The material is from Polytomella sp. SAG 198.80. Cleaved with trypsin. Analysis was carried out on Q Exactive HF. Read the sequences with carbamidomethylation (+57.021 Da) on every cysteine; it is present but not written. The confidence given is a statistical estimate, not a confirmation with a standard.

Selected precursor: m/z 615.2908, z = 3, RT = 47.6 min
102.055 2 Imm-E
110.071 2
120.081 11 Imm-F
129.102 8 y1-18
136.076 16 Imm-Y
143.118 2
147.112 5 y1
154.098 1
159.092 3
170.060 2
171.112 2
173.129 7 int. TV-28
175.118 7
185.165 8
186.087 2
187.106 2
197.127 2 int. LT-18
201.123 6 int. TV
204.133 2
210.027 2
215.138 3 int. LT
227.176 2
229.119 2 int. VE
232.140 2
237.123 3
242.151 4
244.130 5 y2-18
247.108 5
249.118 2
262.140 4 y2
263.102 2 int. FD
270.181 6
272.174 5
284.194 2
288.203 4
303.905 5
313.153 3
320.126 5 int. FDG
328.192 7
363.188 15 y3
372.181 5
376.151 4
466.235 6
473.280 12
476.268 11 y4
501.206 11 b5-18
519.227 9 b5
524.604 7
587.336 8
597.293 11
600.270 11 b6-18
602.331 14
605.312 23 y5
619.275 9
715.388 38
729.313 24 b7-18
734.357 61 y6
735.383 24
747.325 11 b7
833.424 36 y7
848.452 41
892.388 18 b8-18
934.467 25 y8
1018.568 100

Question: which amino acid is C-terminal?
K, lysine.

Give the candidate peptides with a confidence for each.
* QAFDGVEYTVEELTDK 0.99

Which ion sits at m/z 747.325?
Identity of m/z 747.325: b7 - the first 7 residues (QAFDGVE), charge 1+.

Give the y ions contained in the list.
y1, y2, y3, y4, y5, y6, y7 and y8.

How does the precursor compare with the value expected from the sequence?
Error in ppm: -1.0 (calculated m/z 615.2914).

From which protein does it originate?
aspartate-semialdehyde dehydrogenase (PPAR00522_LOCUS15410, A0A7S0V6D5, Polytomella parva), residues 75 to 90.